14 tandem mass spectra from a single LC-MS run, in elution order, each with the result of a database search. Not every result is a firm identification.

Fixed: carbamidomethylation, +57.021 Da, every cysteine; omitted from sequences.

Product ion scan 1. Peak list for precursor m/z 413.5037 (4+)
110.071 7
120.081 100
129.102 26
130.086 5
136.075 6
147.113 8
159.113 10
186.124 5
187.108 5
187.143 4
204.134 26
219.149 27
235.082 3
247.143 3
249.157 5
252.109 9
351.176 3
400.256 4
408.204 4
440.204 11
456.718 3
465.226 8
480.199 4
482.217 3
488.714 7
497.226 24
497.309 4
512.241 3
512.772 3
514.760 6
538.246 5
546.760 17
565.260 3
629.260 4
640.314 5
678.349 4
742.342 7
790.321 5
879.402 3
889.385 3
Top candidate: IKKPGYKPIEPPVGK
Match probability: 0.90
Calculated mass: 1649.9869 Da
Error: -0.7 ppm
Measured neutral mass: 1649.986 Da
Assignments: y1-H2O 129.102, y1-NH3 130.086, imm Y 136.075, y1 147.113, y2-H2O 186.124, y2-NH3 187.108, y2 204.134, y5++ 249.157, y4 400.256, y5 497.309

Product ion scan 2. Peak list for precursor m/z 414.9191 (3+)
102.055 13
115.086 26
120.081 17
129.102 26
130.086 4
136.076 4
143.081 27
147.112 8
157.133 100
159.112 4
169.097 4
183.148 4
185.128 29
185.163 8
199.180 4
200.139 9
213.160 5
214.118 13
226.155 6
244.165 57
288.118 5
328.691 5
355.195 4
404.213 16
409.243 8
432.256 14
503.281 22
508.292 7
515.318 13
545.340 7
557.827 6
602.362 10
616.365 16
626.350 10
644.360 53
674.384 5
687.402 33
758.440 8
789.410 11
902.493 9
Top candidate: KVILDEIERK
Match probability: 0.90
Calculated mass: 1241.7343 Da
Error: +0.9 ppm
Measured neutral mass: 1241.735 Da
Assignments: imm E 102.055, y1-H2O 129.102, y1-NH3 130.086, y1 147.112, y5-H2O++ 328.691, precursor-NH3+++ 409.243, y3 432.256, y8++ 508.292, y4 545.340, y9++ 557.827, y5 674.384, y6 789.410, y7 902.493

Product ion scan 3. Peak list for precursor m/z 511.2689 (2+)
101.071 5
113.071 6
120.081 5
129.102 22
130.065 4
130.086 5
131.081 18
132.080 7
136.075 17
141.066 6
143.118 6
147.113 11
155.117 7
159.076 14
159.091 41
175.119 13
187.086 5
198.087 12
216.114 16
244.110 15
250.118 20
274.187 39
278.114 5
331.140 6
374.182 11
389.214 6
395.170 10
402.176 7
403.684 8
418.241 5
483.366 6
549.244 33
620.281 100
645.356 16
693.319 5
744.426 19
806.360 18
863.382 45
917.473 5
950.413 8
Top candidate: NYVEQIGAK
Match probability: 0.90
Calculated mass: 1020.5240 Da
Error: -0.7 ppm
Measured neutral mass: 1020.523 Da
Assignments: imm Q 101.071, y1-H2O 129.102, y1-NH3 130.086, imm Y 136.075, y1 147.113, a2 250.118, b2 278.114, y6 645.356, y7 744.426
Probably co-isolated: ASGWACDVR, charge 2, m/z 511.23; its peaks: b2 159.076, y1 175.119, y2 274.187, y3 389.214, b4 402.176, y4 549.244, y5 620.281, y6 806.360, y7 863.382, y8 950.413

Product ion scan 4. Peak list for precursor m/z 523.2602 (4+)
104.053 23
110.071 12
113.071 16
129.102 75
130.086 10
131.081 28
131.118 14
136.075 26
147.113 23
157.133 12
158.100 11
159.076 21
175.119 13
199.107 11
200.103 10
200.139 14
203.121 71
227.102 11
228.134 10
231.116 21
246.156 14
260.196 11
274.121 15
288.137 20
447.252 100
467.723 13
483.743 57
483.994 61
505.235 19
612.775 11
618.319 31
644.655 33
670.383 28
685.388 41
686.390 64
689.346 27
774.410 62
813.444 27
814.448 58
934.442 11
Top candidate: GTPEEEAKLKESYAHLCK
Match probability: 0.60
Other possibilities: something unlisted (0.40)
Measured neutral mass: 2089.012 Da
Assignments: imm H 110.071, y1-H2O 129.102, y1-NH3 130.086, a2 131.081, imm Y 136.075, y1 147.113, b2 159.076, a3 228.134, y16++++ 483.743, y16++++ isotope 483.994, y16+++ 644.655

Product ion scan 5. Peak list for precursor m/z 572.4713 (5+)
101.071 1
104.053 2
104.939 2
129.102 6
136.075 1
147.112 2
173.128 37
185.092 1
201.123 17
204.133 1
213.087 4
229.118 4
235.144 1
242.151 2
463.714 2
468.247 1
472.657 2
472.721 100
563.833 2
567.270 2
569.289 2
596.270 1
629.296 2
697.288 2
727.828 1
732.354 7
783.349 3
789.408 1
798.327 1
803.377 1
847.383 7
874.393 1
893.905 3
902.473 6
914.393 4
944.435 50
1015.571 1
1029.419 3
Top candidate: LEEKDGMAVVSVQDHGCGIDEEGQKK
Match probability: 0.60
Other possibilities: something unlisted (0.40)
Measured neutral mass: 2857.320 Da
Assignments: imm Q 101.071, imm M 104.053, y1-H2O 129.102, y1 147.112, y15+++ 567.270, y16+++ 596.270, y17+++ 629.296, y13-H2O++ 727.828, b8 874.393, y16++ 893.905
Probably co-isolated: TVPDYTGYTK, charge 2, m/z 572.78; its peaks: b2 201.123, y4 468.247, y5 569.289, y6 732.354, y7 847.383, y8 944.435

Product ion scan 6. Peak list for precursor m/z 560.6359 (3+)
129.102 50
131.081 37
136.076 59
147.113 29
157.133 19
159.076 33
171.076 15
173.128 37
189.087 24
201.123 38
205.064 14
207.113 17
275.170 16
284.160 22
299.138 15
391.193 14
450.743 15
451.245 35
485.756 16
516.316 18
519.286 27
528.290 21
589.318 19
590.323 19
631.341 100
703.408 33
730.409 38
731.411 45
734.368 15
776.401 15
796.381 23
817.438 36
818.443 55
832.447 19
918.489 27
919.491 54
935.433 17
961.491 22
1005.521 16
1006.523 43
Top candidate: KDELLTNYAIKSER
Match probability: 0.90
Calculated mass: 1678.8890 Da
Error: -1.9 ppm
Measured neutral mass: 1678.886 Da
Assignments: imm Y 136.076, y3 391.193, y4 519.286, y10-NH3++ 589.318, y6 703.408, y13++ 776.401
Probably co-isolated: LSTSVDGALGAK, charge 2, m/z 559.81; its peaks: y1 147.113, b2 201.123, y3 275.170, y6 516.316, y7 631.341, y8 730.409, y9 817.438, y10 918.489, y11 1005.521

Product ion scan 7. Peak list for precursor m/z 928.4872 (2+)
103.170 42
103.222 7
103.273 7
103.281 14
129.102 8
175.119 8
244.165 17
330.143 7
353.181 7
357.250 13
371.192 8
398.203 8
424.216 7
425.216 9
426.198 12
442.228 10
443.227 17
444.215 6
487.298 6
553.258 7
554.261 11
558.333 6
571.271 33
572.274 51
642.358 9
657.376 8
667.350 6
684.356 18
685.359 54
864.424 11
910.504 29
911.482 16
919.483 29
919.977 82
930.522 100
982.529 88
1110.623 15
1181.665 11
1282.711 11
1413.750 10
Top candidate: QSGGIMTAKPAATPEIQR
Match probability: 0.90
Calculated mass: 1854.9622 Da
Error: -1.3 ppm
Protein match: Dihydrolipoamide acetyltransferase component of pyruvate dehydrogenase complex (DWX27_10925, A0AAQ0RRT4)
Measured neutral mass: 1854.960 Da
Assignments: y1 175.119, b4 330.143, int(EIQ-H2O) 353.181, int(EIQ) 371.192, b5-H2O 425.216, b5-NH3 426.198, b5 443.227, y5 642.358, precursor-H2O++ 919.483, precursor-NH3++ 919.977, y9 982.529, y10 1110.623, y11 1181.665, y12 1282.711, y13 1413.750

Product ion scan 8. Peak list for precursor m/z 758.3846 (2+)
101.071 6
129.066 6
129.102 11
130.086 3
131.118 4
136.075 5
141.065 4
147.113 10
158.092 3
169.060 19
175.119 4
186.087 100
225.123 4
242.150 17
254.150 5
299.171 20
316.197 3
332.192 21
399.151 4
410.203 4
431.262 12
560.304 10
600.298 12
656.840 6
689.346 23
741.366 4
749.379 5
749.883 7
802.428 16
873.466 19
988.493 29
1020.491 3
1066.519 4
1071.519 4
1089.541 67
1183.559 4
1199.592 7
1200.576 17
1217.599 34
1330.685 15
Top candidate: GQIQTDAIEEVGQK
Match probability: 0.99
Calculated mass: 1514.7577 Da
Error: -2.0 ppm
Measured neutral mass: 1514.755 Da
Assignments: imm Q 101.071, y1-H2O 129.102, y1-NH3 130.086, y1 147.113, a2 158.092, b2-NH3 169.060, b2 186.087, int(QI) 242.150, b3 299.171, y3 332.192, b4-NH3 410.203, y4 431.262, y5 560.304, y11-H2O++ 600.298, y12-H2O++ 656.840, y6 689.346, precursor-H2O++ 749.379, precursor-H2O++ isotope 749.883, y7 802.428, y8 873.466, y9 988.493, y10 1089.541, y11-H2O 1199.592, y11-NH3 1200.576, y11 1217.599, y12 1330.685

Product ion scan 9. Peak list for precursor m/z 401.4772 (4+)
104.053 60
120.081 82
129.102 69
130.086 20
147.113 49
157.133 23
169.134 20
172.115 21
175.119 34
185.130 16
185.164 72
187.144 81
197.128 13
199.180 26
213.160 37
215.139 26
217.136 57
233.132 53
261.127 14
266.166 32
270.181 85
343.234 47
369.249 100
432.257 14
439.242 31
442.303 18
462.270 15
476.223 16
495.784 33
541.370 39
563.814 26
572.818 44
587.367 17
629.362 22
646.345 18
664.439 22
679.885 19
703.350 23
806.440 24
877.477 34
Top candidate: MITIEQLKDVKER
Match probability: 0.99
Calculated mass: 1601.8811 Da
Error: -0.9 ppm
Measured neutral mass: 1601.880 Da
Assignments: imm M 104.053, y1 175.119, a2 217.136, y4++ 266.166, y3 432.257, y9-H2O++ 563.814, y9++ 572.818, y10++ 629.362, y5 646.345, y11++ 679.885

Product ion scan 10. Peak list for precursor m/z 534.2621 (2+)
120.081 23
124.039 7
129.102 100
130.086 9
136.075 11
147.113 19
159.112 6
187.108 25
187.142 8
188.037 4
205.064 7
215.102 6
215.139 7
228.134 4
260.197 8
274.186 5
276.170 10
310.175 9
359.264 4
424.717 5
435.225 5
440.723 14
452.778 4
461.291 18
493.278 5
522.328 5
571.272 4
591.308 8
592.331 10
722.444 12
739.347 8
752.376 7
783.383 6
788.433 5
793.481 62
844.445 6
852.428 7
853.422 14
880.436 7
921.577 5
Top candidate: DVTCVAQFK
Match probability: 0.99
Calculated mass: 1066.5117 Da
Error: -2.0 ppm
Protein match: Isoleucine--tRNA ligase (ileS, A0A6N2TT18)
Measured neutral mass: 1066.510 Da
Assignments: imm F 120.081, y1-H2O 129.102, y1-NH3 130.086, y1 147.113, a2 187.108, b2 215.102, y4 493.278, y6 752.376, y7 853.422
Probably co-isolated: FKASIYVLK, charge 2, m/z 534.83; its peaks: y2 260.197, b2 276.170, y3 359.264, y4 522.328, y6 722.444, y7 793.481, y8 921.577

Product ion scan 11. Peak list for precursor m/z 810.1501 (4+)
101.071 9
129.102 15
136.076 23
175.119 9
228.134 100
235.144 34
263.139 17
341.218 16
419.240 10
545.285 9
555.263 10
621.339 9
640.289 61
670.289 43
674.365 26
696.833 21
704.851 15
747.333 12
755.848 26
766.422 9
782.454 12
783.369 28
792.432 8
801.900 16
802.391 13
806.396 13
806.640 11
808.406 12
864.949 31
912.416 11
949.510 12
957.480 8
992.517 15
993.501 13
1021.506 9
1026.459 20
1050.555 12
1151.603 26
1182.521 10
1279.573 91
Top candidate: YVEGAKPWGEKADIALPSATQNELNGDHAR
Match probability: 0.60
Other possibilities: something unlisted (0.40)
Measured neutral mass: 3236.571 Da
Assignments: imm Q 101.071, imm Y 136.076, y1 175.119, a2 235.144, b2 263.139, y5 555.263, b15++ 808.406, b16++ 864.949, b19++ 992.517

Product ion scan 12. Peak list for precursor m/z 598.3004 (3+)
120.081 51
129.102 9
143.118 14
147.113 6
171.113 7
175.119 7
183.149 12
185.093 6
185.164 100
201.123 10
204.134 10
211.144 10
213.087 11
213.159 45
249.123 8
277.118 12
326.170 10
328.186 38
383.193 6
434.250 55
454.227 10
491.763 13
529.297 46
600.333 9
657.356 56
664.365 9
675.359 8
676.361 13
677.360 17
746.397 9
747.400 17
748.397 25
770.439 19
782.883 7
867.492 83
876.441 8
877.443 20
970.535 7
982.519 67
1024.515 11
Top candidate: EVFGQHAFDLNISSTK
Match probability: 0.60
Other possibilities: something unlisted (0.40)
Measured neutral mass: 1791.879 Da
Assignments: imm F 120.081, y1-H2O 129.102, y1 147.113, a2 201.123, y14++ 782.883, y9 1024.515
Probably co-isolated: VIDPLGAPLDGK, charge 2, m/z 597.84; its peaks: y2 204.134, b2 213.159, b3 328.186, y5 529.297, y6 600.333, y7 657.356, y8 770.439, y9 867.492, y10 982.519

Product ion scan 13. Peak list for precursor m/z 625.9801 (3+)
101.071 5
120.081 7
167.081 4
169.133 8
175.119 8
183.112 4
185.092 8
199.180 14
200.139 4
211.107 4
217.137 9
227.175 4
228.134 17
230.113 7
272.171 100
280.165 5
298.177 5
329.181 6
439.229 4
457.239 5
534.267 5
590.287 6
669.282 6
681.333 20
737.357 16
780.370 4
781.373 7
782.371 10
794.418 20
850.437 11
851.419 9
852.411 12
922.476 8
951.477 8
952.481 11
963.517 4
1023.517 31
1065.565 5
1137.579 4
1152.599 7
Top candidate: LMPADEQQLLFENTAR
Match probability: 0.90
Calculated mass: 1874.9196 Da
Error: -0.6 ppm
Measured neutral mass: 1874.918 Da
Assignments: imm Q 101.071, imm F 120.081, y1 175.119, a2 217.137, y5 590.287, y6 737.357, y7 850.437, y8 963.517
Probably co-isolated: LNTQLFFDPR, charge 2, m/z 625.83; its peaks: b2 228.134, y2 272.171, b3 329.181, b4 457.239, y4 534.267, y5 681.333, y6 794.418, y7 922.476, y8 1023.517

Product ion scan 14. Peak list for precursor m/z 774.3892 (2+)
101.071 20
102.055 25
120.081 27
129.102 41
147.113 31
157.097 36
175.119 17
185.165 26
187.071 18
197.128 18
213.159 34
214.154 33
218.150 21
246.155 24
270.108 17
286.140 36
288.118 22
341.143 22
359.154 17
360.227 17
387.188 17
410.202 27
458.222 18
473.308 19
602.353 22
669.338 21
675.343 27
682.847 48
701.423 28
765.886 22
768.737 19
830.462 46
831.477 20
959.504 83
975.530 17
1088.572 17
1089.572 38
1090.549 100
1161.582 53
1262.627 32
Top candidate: VGETAMEEVEAALAK
Match probability: 0.90
Calculated mass: 1546.7549 Da
Error: +5.8 ppm
Measured neutral mass: 1546.764 Da
Assignments: imm E 102.055, a2 129.102, y1 147.113, b2 157.097, int(GE) 187.071, y2 218.150, int(GET-H2O) 270.108, b3 286.140, int(GET) 288.118, int(GETA) 359.154, b4 387.188, b5 458.222, y5 473.308, y6 602.353, y7 701.423, y8 830.462, y9 959.504, y10 1090.549, y11 1161.582, y12 1262.627

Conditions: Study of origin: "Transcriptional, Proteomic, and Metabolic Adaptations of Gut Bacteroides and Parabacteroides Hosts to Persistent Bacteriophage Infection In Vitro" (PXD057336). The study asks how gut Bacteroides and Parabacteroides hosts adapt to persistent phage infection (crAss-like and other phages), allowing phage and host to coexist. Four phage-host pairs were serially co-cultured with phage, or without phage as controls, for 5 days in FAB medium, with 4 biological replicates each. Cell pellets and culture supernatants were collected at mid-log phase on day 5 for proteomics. Digestion was done with trypsin. Fragment spectra were generated by HCD and measured on Orbitrap Exploris 480.